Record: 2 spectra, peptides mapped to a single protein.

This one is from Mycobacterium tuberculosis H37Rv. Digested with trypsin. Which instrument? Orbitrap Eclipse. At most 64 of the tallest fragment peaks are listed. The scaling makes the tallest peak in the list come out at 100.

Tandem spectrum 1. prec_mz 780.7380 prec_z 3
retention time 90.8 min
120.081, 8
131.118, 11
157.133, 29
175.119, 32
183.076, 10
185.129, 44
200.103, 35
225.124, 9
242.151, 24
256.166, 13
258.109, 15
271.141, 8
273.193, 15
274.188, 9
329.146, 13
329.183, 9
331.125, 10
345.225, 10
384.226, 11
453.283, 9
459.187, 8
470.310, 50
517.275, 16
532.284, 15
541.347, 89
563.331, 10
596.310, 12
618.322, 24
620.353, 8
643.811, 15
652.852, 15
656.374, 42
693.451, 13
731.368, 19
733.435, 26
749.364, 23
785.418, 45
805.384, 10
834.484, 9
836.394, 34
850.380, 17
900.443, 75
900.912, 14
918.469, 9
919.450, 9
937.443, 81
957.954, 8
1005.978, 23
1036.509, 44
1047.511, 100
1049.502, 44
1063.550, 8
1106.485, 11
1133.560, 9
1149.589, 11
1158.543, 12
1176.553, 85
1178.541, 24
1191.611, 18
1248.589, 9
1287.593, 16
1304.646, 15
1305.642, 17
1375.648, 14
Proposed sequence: GIIHAAGITNDQLVTSMTGDAVR
Estimated confidence: high, 99%
Annotation: y9 at 937.443 | y10 at 1036.509 | internal AAG at 200.103 | y8 at 836.394 | y1 at 175.119 | b8 at 733.435 | y6 at 618.322 | y7 at 749.364 | b12 at 1191.611 | y5 at 517.275 | b13^2+ at 652.852 | b11^2+ at 532.284 | y13-NH3 at 1375.648 | b12^2+ at 596.310 | y11 at 1149.589 | b6 at 563.331 | internal TND at 331.125 | y3 at 345.225 | y2 at 274.188 | b9 at 834.484 | b7 at 620.353 | internal TNDQ at 459.187 | b11 at 1063.550
Probably mixed in: LQSPLAEGSHADGSAIDDTWLR (3+, m/z 780.38): b2 at 242.151 | b3 at 329.183 | y6 at 805.384 | y7 at 918.469 | y10 at 1133.560 | y11 at 1248.589

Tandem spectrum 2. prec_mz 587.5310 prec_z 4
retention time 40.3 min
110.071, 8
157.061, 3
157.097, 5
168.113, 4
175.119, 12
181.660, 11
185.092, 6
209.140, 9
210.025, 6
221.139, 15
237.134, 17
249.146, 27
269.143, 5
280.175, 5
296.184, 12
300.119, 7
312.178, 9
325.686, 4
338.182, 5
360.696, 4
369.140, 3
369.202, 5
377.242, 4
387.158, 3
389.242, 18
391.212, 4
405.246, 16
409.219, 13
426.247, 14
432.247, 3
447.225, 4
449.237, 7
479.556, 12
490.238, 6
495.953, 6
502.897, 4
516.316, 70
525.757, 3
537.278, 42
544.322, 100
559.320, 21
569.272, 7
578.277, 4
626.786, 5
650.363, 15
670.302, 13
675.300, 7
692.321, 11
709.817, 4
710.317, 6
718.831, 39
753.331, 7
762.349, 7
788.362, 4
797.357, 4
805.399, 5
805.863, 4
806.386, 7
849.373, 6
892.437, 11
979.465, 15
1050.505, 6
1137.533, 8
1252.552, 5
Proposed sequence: HVTAQLSSSPSDSASSLNEHHR
Estimated confidence: high, 99%
Annotation: b5 at 537.278 | y13^2+ at 718.831 | b2 at 237.134 | y8 at 979.465 | b6 at 650.363 | b4 at 409.219 | y12^2+ at 670.302 | y13^3+ at 479.556 | y1 at 175.119 | y7 at 892.437 | y5 at 692.321 | y2 at 312.178 | a2 at 209.140 | Imm-H at 110.071 | y10 at 1137.533 | internal PSD at 300.119 | y14^2+ at 762.349 | y3 at 449.237 | y14-H2O^2+ at 753.331 | y5-NH3 at 675.300 | y10^2+ at 569.272 | y8^2+ at 490.238 | y13-NH3^2+ at 710.317 | internal SP at 185.092 | y9 at 1050.505 | y16^2+ at 849.373 | b5^2+ at 269.143 | y6 at 805.399 | y11 at 1252.552 | b7^2+ at 369.202 | internal SP-CO at 157.097 | y11^2+ at 626.786 | b3 at 338.182 | y15^2+ at 805.863 | b6^2+ at 325.686 | b4-H2O at 391.212 | b9-H2O^2+ at 447.225 | y15-NH3^2+ at 797.357 | y4 at 578.277 | y13-H2O^2+ at 709.817 | y9^2+ at 525.757

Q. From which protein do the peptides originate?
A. Phenolphthiocerol/phthiocerol polyketide synthase subunit A (ppsA, P9WQE7).